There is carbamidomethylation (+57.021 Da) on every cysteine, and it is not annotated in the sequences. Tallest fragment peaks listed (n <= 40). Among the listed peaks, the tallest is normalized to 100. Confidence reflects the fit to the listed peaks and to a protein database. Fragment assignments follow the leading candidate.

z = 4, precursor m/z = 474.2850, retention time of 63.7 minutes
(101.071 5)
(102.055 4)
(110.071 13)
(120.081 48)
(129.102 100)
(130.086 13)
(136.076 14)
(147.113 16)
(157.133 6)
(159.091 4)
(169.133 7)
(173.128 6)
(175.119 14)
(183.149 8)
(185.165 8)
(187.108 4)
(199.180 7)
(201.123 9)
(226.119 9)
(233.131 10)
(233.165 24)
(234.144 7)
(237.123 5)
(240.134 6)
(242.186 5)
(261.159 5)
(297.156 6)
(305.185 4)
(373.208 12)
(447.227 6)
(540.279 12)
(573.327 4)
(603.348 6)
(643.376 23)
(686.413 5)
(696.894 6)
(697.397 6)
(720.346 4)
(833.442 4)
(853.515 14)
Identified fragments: Imm-Q (101.071) | Imm-F (120.081) | y1-H2O (129.102) | y1-NH3 (130.086) | y1 (147.113) | y4-NH3²⁺ (201.123) | a2 (233.165) | y2 (234.144) | b2 (261.159) | internal-PQA (297.156) | internal-PN(deam)AQK (540.279) | y6 (643.376) | y13²⁺ (696.894) | b6-NH3 (697.397) | y8 (853.515)
Plausible peptides:
#1 IFIKPN(deam)AQKPLPQALSK (55%)
#2 IFIKPNAQ(deam)KPLPQALSK (35%)
The peaks do not settle the modification site.
Source protein: Exosome complex component 10 (EXOSC10, Q01780); Location: 202-218; Species: Homo sapiens; Observed mass: 1893.111 Da

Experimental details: Derived from Homo sapiens. Experimental condition: strain: primary human umbilical vein endothelial cells (HUVEC); material: cells; extract: nuclear protein fraction; treatment: untreated control; method: Q Exactive, data-dependent label-free. Enzymatic digestion was performed using trypsin. How were the ions fragmented? By HCD.